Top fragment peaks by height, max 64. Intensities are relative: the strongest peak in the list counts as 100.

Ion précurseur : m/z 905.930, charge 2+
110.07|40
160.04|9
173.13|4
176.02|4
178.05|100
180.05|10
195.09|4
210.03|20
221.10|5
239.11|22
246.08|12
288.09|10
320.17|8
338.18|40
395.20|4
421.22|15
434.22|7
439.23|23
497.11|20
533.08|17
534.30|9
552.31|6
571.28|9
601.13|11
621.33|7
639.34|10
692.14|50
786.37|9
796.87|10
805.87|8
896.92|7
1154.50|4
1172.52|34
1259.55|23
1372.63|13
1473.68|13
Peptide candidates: {"TVHTLSPSSDSQHGTEK": 0.99}
Elemental formula: C74H119N23O30 | Explained intensity: 55% | Cleavages seen: 8 of 16 | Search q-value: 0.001 | Precursor neutral mass: 1809.845 Da
Peak labels: 110.07 immonium H; 338.18 b3; 1172.52 y11; 439.23 b4; 1259.55 y12; 239.11 int(HT); 421.22 b4-H2O; 1473.68 y14; 1372.63 y13; 796.87 y15-H2O++; 639.34 b6; 534.30 b5-H2O; 571.28 y5; 786.37 y7; 805.87 y15++; 320.17 b3-H2O; 434.22 y4; 621.33 b6-H2O; 896.92 precursor-H2O++; 552.31 b5; 221.10 int(HT-H2O); 195.09 int(HG); 173.13 a2; 1154.50 y11-H2O

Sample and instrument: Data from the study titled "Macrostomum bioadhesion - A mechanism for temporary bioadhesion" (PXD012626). The sample was sourced from Macrostomum lignano. Conditions of this sample: strain: DV1; material: adhesive footprints. Digest: trypsin. The mass spectrometer used was Q Exactive, with HCD as the fragmentation method.